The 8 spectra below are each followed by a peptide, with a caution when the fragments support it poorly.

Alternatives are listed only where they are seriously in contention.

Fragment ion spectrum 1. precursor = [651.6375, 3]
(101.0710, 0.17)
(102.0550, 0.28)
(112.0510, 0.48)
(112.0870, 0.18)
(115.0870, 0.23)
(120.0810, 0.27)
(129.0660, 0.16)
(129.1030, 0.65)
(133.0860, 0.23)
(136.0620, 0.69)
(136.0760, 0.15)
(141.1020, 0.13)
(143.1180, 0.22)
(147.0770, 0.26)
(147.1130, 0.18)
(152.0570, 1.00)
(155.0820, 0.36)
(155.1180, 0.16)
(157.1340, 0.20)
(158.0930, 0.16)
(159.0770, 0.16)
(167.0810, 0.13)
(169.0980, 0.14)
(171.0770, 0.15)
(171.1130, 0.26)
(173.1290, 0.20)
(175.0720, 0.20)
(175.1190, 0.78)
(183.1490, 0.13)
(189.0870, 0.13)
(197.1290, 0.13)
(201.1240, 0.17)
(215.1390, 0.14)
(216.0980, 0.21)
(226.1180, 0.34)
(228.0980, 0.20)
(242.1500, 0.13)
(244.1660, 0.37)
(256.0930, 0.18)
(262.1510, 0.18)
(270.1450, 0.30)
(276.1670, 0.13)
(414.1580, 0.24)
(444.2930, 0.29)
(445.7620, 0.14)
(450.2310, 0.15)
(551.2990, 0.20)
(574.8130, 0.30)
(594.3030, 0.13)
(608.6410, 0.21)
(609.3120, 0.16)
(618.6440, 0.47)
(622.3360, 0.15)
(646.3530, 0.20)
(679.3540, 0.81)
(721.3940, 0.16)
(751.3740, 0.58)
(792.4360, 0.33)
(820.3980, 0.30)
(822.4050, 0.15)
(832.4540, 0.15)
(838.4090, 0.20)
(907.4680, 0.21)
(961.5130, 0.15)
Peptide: SSLTSGSSSIKS[Phospho]PGFSTSR
P(correct): 20%
Runners-up: SSLTSGSSS[Phospho]IKSPGFSTSR (20%); SSLTS[Phospho]GSSSIKSPGFSTSR (20%); SSLT[Phospho]SGSSSIKSPGFSTSR (15%)
The doubt is over which residue is modified.
Labelled peaks (first sequence):
175.1190 y1
751.3740 y7
270.1450 b3-H2O
574.8130 y11-H3PO4++
820.3980 y8-H3PO4
120.0810 imm(F)
147.0770 a2
175.0720 b2
112.0870 imm(R-NH3)
262.1510 y2
158.0930 y1-NH3
450.2310 y4

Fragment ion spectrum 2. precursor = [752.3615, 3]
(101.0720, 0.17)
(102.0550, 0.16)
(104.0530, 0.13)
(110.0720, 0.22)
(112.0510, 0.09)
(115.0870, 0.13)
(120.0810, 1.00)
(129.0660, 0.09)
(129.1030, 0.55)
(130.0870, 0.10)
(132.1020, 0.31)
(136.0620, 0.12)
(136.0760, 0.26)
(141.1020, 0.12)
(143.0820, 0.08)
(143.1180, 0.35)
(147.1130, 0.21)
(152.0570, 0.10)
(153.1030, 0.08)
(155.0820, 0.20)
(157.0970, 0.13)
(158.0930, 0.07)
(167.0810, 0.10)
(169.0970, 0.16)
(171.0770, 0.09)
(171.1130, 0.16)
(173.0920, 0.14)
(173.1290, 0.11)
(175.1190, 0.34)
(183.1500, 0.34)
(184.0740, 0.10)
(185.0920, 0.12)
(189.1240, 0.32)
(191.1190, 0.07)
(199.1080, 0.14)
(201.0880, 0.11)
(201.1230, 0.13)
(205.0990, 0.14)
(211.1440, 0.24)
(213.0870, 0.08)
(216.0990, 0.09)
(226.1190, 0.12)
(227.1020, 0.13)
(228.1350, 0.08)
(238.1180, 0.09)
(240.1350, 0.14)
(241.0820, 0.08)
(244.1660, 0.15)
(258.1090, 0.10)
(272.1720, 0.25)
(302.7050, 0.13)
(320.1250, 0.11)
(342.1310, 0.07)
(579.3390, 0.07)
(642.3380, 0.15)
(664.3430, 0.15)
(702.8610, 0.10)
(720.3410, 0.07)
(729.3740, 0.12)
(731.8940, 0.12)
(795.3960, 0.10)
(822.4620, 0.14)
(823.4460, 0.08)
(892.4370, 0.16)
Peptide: APQGLSISSPIMT[Phospho]PMSGTFPR
P(correct): 50%
Runners-up: APQGLSISS[Phospho]PIMTPMSGTFPR (20%); APQGLSIS[Phospho]SPIMTPMSGTFPR (10%); APQGLS[Phospho]ISSPIMTPMSGTFPR (5%)
The doubt is over which residue is modified.
Protein: Uncharacterized protein (NCU04732, Q7S6H3)
Taxon: Neurospora crassa
Labelled peaks (first sequence):
120.0810 imm(F)
175.1190 y1
272.1720 y2
101.0720 imm(Q)
892.4370 y8
169.0970 b2
664.3430 y6
104.0530 imm(M)
141.1020 a2
158.0930 y1-NH3

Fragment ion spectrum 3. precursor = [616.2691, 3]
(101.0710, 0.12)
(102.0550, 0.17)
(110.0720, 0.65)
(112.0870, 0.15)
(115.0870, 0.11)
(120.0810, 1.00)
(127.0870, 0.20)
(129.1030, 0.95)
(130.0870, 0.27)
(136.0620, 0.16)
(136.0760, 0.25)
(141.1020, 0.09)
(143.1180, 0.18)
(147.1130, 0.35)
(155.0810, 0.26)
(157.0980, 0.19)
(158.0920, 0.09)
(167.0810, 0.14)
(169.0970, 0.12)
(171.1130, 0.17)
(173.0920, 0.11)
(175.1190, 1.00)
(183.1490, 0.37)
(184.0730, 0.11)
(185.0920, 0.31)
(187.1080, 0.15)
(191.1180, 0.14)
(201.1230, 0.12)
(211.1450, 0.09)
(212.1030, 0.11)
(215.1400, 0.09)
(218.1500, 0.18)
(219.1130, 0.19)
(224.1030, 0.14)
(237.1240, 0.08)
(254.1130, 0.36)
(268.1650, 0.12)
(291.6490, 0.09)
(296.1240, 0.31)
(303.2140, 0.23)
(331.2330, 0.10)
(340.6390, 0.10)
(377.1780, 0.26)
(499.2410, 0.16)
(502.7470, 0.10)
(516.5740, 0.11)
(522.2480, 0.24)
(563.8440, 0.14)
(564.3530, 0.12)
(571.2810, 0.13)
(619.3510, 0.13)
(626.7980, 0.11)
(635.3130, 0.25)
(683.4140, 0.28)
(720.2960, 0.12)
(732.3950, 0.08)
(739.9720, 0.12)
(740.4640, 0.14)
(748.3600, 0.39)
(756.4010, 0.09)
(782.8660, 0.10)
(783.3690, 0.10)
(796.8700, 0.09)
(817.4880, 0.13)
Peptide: SPS[Phospho]PEQHKRPMDSDR
P(correct): 95%
Runners-up: none close
PTMs: phosphorylation on S3
Protein: Uncharacterized protein (NCU11338, A7UWV3)
Taxon: Neurospora crassa
Labelled peaks:
175.1190 y1
110.0720 imm(H)
748.3600 y12++
254.1130 b3-H3PO4
185.0920 b2
377.1780 y3
635.3130 y10++
157.0980 a2
102.0550 imm(E)
499.2410 y12+++
112.0870 imm(R-NH3)
167.0810 b2-H2O
571.2810 y9++
101.0710 imm(Q)
720.2960 y6
626.7980 y10-NH3++
783.3690 y13-H3PO4++ 13C
502.7470 y8++
782.8660 y13-H3PO4++
158.0920 y1-NH3

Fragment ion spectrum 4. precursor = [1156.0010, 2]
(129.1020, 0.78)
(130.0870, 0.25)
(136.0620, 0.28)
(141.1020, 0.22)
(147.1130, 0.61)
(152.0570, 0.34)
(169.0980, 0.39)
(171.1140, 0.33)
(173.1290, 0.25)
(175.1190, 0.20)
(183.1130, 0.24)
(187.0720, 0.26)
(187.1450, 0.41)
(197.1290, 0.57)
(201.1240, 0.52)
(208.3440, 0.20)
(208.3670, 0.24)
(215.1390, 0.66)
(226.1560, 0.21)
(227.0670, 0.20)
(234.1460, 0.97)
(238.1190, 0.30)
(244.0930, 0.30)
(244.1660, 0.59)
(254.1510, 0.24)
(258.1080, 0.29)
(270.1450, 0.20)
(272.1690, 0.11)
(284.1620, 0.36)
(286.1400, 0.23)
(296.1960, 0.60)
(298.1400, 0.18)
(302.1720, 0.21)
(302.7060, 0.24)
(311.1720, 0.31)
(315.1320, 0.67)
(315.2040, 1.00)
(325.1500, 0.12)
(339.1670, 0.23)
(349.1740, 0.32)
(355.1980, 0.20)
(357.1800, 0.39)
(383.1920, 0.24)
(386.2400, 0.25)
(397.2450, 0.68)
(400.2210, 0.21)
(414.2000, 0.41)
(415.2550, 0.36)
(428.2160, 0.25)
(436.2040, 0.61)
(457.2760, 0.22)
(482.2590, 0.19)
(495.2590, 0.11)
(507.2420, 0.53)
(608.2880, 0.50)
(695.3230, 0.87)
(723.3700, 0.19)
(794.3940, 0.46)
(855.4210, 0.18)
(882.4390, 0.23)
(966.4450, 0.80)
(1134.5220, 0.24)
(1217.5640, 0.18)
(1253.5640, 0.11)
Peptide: LTVTLDS[Phospho]PATS[Phospho]VGDVSTASDSK
P(correct): 85%
Runners-up: LTVTLDS[Phospho]PAT[Phospho]SVGDVSTASDSK (10%)
The doubt is over which residue is modified.
PTMs: phosphorylation on S7 and phosphorylation on S11
Protein: Protein sip-5 (sip-5, Q7S6X4)
Taxon: Neurospora crassa
Labelled peaks (first sequence):
234.1460 y2
695.3230 y7
966.4450 y10
129.1020 y1-H2O
397.2450 b4-H2O
215.1390 b2
147.1130 y1
436.2040 y4
296.1960 b3-H2O
197.1290 b2-H2O
507.2420 y5
201.1240 TV internal
608.2880 y6
794.3940 y8
187.1450 a2
169.0980 PA internal
284.1620 TVT-H2O internal
415.2550 b4
349.1740 y3
130.0870 y1-NH3
173.1290 TV-CO internal
183.1130 TV-H2O internal
1134.5220 y12-H3PO4
141.1020 PA-CO internal
302.1720 TVT internal
270.1450 PAT internal

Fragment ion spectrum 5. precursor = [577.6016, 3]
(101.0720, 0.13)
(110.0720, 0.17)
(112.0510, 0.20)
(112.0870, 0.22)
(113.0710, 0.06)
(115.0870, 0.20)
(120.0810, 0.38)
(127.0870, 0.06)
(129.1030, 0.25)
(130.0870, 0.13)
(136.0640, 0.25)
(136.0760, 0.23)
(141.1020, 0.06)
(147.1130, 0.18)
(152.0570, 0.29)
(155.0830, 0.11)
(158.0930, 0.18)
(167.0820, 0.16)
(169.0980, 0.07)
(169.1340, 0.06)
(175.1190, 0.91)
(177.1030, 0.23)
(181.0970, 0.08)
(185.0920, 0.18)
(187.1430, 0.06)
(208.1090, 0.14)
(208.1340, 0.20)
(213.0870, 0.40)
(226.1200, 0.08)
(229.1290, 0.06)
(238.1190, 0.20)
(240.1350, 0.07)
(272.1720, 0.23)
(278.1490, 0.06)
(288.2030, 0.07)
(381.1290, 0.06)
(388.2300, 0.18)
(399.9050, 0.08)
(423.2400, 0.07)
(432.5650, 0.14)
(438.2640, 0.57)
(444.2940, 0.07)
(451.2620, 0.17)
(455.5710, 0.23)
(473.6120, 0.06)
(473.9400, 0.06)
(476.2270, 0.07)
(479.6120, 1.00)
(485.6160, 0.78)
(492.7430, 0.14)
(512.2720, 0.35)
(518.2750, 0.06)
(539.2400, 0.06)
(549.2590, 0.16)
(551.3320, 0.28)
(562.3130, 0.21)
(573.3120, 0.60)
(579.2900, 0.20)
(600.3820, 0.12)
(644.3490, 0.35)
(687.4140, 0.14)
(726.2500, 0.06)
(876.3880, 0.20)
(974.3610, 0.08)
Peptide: SRSYST[Phospho]PDIAGQAAAR
P(correct): 35%
Runners-up: SRSYS[Phospho]TPDIAGQAAAR (20%); S[Phospho]RSYSTPDIAGQAAAR (20%); SRS[Phospho]YSTPDIAGQAAAR (15%)
The doubt is over which residue is modified.
Protein: Rho guanyl nucleotide exchange factor (cdc24, Q7S4Y3)
Taxon: Neurospora crassa
Labelled peaks (first sequence):
175.1190 y1
573.3120 y6
644.3490 y7
136.0760 imm(Y)
112.0870 imm(R-NH3)
876.3880 b8-H3PO4
388.2300 y4
158.0930 y1-NH3
101.0720 imm(Q)
974.3610 b8
476.2270 b4-H2O
229.1290 y2-NH3

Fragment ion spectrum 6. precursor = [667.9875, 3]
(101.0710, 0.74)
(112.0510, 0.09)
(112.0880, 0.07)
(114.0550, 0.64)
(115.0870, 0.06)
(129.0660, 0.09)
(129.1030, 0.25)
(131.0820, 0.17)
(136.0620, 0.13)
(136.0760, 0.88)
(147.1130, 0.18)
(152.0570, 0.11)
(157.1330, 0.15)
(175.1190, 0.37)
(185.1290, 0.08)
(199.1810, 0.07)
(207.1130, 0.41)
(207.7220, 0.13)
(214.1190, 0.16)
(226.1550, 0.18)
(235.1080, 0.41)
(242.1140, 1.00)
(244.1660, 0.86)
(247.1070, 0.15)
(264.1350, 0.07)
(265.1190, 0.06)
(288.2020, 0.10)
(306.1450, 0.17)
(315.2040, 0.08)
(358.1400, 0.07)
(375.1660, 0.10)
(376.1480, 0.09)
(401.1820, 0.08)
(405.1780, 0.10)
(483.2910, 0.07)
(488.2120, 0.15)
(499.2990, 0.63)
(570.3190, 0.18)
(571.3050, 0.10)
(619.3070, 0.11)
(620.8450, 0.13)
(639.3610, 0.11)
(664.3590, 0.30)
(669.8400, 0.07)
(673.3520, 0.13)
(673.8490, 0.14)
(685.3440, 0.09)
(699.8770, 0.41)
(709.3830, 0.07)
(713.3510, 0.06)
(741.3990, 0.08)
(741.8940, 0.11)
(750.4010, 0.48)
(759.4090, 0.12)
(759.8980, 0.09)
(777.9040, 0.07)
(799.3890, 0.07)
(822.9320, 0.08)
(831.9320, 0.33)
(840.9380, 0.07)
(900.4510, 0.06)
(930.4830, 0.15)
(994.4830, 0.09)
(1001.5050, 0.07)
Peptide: [Acetyl]-AQYTASTGSSLRAS[Phospho]PNLR
P(correct): 95%
Runners-up: none close
PTMs: acetylation on the N-terminus and phosphorylation on S14
Protein: ER to Golgi transporter (NCU05453, Q1K8R1)
Taxon: Neurospora crassa
Labelled peaks:
242.1140 b2
136.0760 imm(Y)
101.0710 imm(Q)
114.0550 b1
499.2990 y4
750.4010 y15-H3PO4++
699.8770 y14-H3PO4++
175.1190 y1
831.9320 y16-H3PO4++
664.3590 y13-H3PO4++
570.3190 y11-H3PO4++
214.1190 a2
488.2120 b4-H2O
247.1070 YT-H2O internal
620.8450 y12-H3PO4++
639.3610 y6-H3PO4
619.3070 y11++
405.1780 b3
288.2020 y2
799.3890 y15++
112.0880 imm(R-NH3)
265.1190 YT internal
713.3510 y13++

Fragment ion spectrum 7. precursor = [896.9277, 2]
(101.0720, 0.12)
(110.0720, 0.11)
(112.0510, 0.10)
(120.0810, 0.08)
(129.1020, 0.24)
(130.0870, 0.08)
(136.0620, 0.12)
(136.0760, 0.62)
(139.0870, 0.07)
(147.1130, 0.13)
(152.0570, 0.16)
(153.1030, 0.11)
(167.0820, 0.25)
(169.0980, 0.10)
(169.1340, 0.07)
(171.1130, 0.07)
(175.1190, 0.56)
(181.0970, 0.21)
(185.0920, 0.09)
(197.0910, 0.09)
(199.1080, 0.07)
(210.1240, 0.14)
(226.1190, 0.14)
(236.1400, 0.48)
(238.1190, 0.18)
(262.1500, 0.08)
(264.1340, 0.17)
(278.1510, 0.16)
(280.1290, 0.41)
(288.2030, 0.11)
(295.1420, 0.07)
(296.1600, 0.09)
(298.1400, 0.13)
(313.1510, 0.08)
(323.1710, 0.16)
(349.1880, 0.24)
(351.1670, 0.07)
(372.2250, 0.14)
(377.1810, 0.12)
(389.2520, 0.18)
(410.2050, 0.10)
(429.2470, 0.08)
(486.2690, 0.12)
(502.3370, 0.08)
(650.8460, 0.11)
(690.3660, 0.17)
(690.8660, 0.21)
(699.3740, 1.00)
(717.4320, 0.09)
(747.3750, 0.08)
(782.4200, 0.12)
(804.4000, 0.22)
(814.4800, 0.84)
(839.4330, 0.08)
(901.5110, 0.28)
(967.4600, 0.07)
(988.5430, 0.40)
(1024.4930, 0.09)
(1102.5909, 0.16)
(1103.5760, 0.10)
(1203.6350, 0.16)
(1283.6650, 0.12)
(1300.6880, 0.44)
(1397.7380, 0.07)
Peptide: [Acetyl]-ATT[Phospho]PPTNSSPGGTITLR
P(correct): 55%
Runners-up: [Acetyl]-AT[Phospho]TPPTNSSPGGTITLR (45%)
The doubt is over which residue is modified.
Protein: Uncharacterized protein (NCU03385, Q1K5G3)
Taxon: Neurospora crassa
Labelled peaks (first sequence):
699.3740 y14++
814.4800 y8
175.1190 y1
1300.6880 y13
988.5430 y10
901.5110 y9
167.0820 SP-H2O internal
690.8660 y14-NH3++
181.0970 PT-H2O internal
389.2520 y3
690.3660 y14-H2O++
1102.5909 y11
278.1510 PPT-H2O internal
1203.6350 y12
372.2250 y3-NH3
298.1400 b3-H3PO4
1283.6650 y13-NH3
288.2030 y2
650.8460 y13++
410.2050 PPTN internal
197.0910 b2-H2O
296.1600 PPT internal
717.4320 y7
185.0920 SP internal
313.1510 PTN internal
502.3370 y4
171.1130 PT-CO internal
1397.7380 y14
199.1080 PT internal
295.1420 PTN-H2O internal

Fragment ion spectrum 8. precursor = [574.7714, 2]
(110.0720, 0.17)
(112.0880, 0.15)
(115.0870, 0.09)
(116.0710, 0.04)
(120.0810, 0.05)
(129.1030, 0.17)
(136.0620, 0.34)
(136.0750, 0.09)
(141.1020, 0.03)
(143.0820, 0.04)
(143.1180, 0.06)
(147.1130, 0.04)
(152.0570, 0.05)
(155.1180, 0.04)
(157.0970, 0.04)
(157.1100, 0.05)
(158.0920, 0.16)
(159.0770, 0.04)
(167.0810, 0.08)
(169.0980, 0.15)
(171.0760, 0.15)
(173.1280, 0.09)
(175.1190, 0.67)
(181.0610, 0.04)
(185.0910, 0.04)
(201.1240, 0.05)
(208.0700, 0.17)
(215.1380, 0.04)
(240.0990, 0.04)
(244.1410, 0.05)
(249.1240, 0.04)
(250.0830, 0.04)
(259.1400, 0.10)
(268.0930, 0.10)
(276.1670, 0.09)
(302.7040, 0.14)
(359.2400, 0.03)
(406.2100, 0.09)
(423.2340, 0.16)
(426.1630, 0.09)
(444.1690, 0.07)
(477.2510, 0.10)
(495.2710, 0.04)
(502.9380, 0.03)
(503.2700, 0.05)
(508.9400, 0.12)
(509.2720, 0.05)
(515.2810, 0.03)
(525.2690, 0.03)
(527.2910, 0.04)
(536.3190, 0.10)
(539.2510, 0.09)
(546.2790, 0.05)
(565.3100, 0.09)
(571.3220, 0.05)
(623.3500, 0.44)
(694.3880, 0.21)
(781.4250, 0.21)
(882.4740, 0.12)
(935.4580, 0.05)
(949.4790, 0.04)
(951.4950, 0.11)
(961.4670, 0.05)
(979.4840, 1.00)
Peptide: VS[Phospho]TSASLFTR
P(correct): 99%
Runners-up: none close
PTMs: phosphorylation on S2
Protein: Elongator complex protein 1 (NCU01486, V5INF5)
Taxon: Neurospora crassa
Labelled peaks:
175.1190 y1
623.3500 y5
694.3880 y6
781.4250 y7
423.2340 y3
158.0920 y1-NH3
169.0980 b2-H3PO4
112.0880 imm(R-NH3)
882.4740 y8
951.4950 y9-H3PO4
259.1400 y2-NH3
536.3190 y4
406.2100 y3-NH3
276.1670 y2
120.0810 imm(F)
157.1100 y1-H2O

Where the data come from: Species sampled: Neurospora crassa. Cleaved with trypsin. Tandem mass spectra were obtained on Q Exactive.